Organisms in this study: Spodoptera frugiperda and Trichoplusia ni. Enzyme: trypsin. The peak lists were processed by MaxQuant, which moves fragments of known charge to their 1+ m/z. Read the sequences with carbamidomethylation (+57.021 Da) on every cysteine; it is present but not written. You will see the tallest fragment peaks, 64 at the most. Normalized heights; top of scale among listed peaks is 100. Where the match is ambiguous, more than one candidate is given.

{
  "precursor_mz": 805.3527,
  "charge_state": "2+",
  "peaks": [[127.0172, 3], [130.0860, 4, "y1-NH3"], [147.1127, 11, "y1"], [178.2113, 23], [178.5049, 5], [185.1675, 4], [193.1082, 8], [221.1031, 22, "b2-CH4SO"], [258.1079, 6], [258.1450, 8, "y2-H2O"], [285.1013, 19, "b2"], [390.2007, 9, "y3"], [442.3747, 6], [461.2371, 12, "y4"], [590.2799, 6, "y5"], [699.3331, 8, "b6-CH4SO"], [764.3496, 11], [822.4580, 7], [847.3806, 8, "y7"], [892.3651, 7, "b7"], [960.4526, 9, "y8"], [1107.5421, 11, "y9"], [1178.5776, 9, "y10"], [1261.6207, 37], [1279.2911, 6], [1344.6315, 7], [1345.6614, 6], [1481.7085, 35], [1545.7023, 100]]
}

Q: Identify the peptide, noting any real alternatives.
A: HM(+15.99)M(+15.99)AFIEQEANEK
Reliability: 0.99

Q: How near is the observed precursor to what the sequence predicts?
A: The calculated value is m/z 805.3529, and the resulting error is -0.2 ppm.

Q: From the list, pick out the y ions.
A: y1, y3, y4, y5, y7, y8, y9 and y10.

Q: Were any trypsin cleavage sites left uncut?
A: Zero.